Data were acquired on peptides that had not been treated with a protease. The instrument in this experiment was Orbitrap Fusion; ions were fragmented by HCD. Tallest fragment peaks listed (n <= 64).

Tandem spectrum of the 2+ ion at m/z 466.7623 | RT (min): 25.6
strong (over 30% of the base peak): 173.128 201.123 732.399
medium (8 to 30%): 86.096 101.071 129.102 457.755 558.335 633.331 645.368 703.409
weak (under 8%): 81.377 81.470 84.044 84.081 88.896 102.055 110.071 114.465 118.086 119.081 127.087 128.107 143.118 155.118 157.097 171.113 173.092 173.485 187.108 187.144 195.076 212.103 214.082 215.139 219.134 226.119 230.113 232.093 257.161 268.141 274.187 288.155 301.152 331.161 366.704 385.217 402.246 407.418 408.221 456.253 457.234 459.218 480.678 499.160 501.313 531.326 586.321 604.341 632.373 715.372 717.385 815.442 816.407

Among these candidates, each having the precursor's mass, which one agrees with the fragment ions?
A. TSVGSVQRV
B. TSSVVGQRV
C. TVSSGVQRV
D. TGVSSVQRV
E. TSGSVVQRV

C

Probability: 0.99
Explained peaks:
118.09  y1
274.19  y2
402.25  y3
501.31  y4
558.34  y5
645.37  y6
732.40  y7
366.70  y7++
201.12  b2
288.16  b3
815.44  b8
408.22  b8++
257.16  y2-NH3
385.22  y3-NH3
715.37  y7-NH3
173.13  a2
457.76  precursor-H2O++
129.10  int GV-CO
157.10  int GV
187.11  int VS
214.08  int SSG-H2O
232.09  int SSG
331.16  int VSSG
84.04  immonium Q-NH3
101.07  immonium Q